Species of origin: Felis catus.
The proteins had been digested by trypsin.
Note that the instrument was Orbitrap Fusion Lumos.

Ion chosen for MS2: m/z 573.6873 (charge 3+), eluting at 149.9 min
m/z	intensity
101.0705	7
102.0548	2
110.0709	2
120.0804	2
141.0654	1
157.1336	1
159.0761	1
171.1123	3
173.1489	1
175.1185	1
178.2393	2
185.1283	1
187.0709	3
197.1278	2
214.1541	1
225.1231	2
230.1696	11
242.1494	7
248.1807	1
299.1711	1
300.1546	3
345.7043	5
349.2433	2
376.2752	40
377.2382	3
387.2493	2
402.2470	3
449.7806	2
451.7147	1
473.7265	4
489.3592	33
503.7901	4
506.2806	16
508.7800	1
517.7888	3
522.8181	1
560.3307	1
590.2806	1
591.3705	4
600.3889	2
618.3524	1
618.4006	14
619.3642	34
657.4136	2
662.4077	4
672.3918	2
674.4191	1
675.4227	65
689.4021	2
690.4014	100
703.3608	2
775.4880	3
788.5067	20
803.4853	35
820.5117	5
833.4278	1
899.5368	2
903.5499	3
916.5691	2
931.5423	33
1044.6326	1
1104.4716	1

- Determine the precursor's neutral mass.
  In daltons, 1718.040, from (m/z − 1.00728) × 3.

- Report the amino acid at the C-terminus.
  Lysine (K)

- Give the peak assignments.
  - 376.2752: y1
- 489.3592: y2
- 618.4006: y3
- 675.4227: y4
- 788.5067: y5
- 916.5691: y6
- 377.2382: b1
- 506.2806: b2
- 619.3642: b3
- 690.4014: b4
- 803.4853: b5
- 931.5423: b6
- 1044.6326: b7
- 600.3889: y3-H2O
- 657.4136: y4-H2O
- 899.5368: y6-NH3
- 449.7806: y6-H2O^2
- 672.3918: b4-H2O
- 349.2433: a1
- 591.3705: a3
- 662.4077: a4
- 775.4880: a5
- 903.5499: a6
- 157.1336: int(LA-CO)
- 159.0761: int(GE-CO)
- 171.1123: int(LG)
- 185.1283: int(LA)
- 187.0709: int(GE)
- 214.1541: int(LQ-CO)
- 242.1494: int(LQ)
- 299.1711: int(QLG)
- 300.1546: int(LGE)
- 101.0705: imm Q
- 102.0548: imm E
- 120.0804: imm F
- 230.1696: tag ion

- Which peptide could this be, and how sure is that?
  (+229.16)-FELALQLGELK(+229.16) [99%]

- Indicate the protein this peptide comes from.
  Coatomer subunit beta' (COPB2, A0ABI7XSD1), residues 645 to 655.

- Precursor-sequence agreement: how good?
  +1.0 ppm, based on a calculated m/z of 573.6867.